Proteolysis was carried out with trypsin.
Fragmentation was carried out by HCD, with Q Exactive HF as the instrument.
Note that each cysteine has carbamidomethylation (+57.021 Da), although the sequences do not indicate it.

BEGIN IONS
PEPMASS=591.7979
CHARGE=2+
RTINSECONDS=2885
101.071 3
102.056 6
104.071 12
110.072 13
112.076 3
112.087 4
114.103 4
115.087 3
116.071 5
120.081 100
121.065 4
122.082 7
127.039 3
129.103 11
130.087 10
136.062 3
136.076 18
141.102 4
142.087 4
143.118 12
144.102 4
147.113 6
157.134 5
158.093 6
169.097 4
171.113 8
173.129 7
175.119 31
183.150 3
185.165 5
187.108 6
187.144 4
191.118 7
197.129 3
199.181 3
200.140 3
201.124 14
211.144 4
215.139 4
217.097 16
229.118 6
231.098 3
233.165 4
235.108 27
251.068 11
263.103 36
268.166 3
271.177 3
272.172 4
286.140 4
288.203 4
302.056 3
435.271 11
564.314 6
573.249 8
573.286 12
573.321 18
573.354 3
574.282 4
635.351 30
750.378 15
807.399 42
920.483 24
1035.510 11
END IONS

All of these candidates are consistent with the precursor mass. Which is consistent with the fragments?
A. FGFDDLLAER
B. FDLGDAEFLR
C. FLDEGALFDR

It is B, FDLGDAEFLR.

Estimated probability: 99%
Annotation:
102.056 immonium E
112.087 immonium R-NH3
120.081 immonium F
143.118 int. LG-CO
158.093 y1-NH3
171.113 int. LG
175.119 y1
201.124 int. DL-CO
229.118 int. DL
235.108 a2
263.103 b2
271.177 y2-NH3
286.140 int. DLG
288.203 y2
435.271 y3
564.314 y4
635.351 y5
750.378 y6
807.399 y7
920.483 y8
1035.510 y9